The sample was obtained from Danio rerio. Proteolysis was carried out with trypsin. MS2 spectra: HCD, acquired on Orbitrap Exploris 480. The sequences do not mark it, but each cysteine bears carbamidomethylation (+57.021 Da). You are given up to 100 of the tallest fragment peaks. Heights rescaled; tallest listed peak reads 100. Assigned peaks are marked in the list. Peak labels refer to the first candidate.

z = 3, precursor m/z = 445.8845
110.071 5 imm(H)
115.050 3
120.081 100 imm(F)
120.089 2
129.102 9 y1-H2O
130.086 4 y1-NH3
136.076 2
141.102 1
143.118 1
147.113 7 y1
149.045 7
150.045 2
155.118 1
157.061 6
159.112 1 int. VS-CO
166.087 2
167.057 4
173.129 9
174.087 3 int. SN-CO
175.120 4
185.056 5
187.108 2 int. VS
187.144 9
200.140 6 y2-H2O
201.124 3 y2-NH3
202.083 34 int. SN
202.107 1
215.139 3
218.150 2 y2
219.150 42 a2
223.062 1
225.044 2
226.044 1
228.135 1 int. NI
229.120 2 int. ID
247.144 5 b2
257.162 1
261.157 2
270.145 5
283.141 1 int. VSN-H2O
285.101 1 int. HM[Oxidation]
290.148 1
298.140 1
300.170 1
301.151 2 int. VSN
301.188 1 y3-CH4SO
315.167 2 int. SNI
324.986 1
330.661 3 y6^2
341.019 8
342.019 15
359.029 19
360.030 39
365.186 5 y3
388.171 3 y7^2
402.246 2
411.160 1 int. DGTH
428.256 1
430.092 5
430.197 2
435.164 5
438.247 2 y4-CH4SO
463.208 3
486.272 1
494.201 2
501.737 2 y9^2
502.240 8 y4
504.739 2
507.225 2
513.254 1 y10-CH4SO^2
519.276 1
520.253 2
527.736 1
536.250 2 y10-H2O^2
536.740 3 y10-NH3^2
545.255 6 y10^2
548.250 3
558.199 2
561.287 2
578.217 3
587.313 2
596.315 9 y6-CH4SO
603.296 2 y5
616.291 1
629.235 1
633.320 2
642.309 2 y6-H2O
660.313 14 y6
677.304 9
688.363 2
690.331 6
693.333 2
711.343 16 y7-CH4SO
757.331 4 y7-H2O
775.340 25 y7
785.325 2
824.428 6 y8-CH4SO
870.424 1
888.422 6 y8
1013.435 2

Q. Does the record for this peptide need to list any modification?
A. Yes, it bears oxidation on M10.

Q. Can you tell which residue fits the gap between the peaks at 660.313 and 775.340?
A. Subtraction gives 115.027, which matches the residue mass of aspartate (D) (115.027).

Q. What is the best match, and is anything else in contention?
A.
- FVSNIDGTHM[Oxidation]AK (confidence 99%)

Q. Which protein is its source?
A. Glucose-6-phosphate isomerase (gpia, A0A8M1PDD1), residues 182 to 193.

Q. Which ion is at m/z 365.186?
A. Identity of m/z 365.186: y3 - the last 3 residues (MAK), charge 1+.